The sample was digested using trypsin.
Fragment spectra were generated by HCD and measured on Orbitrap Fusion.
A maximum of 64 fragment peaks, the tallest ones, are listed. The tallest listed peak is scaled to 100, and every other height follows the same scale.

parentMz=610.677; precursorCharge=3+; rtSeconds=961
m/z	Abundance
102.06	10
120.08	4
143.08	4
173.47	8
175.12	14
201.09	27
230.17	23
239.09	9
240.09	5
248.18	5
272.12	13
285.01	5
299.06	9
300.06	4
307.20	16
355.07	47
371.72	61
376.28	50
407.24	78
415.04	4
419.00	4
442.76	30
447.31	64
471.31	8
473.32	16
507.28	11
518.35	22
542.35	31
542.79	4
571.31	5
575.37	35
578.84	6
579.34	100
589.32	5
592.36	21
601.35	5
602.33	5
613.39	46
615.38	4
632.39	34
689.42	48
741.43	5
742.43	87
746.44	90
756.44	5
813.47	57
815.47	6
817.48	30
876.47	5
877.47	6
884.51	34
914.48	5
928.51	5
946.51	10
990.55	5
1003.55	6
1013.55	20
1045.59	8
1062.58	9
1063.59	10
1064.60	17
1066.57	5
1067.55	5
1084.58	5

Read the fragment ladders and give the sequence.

The 3+ precursor at m/z 610.677 corresponds to a neutral mass of 1829.009 Da.

With water plus a proton (19.018) as the starting point, the y ladder from the C-terminus reads:
y1 376.28: +357.26 = K(+229.16)
y2 447.31: +71.03 = A
y3 518.35: +71.04 = A
y4 575.37: +57.02 = G
y5 632.39: +57.02 = G
y6 689.42: +57.03 = G
y7 746.44: +57.02 = G
y8 817.48: +71.04 = A
y9 946.51: +129.03 = E
Remainder from the last y ion to MH+: 883.51 = a gap that this step does not resolve

Series: b; read from: N-terminus; start: a proton (1.007):
b 471.31: +470.30 = a gap, perhaps L/I + Q, after taking off the terminal +229.16
b 542.35: +71.04 = A
b 613.39: +71.04 = A
b 742.43: +129.04 = E
b 813.47: +71.04 = A
b 884.51: +71.04 = A
b 1013.55: +129.04 = E
b 1084.58: +71.03 = A

That gives <470.30>AAEAAEAGGGGAAK(+229.16); these steps do not settle the rest.

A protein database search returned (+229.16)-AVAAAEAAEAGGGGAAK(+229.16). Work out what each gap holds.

470.30: (+229.16)-AVA, 470.306 by calculation
Calculated mass 1829.005 Da; observed 1829.009 Da.

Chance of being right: 99%
Peaks accounted for:
* 102.06 = immonium E
* 143.08 = internal AA
* 201.09 = internal AE
* 230.17 = cleaved tag
* 272.12 = internal AAE
* 376.28 = y_1
* 447.31 = y_2
* 471.31 = b_3
* 518.35 = y_3
* 542.35 = b_4
* 575.37 = y_4
* 613.39 = b_5
* 632.39 = y_5
* 689.42 = y_6
* 742.43 = b_6
* 746.44 = y_7
* 813.47 = b_7
* 817.48 = y_8
* 884.51 = b_8
* 928.51 = y_9-H2O
* 946.51 = y_9
* 1013.55 = b_9
* 1066.57 = b_10-H2O
* 1084.58 = b_10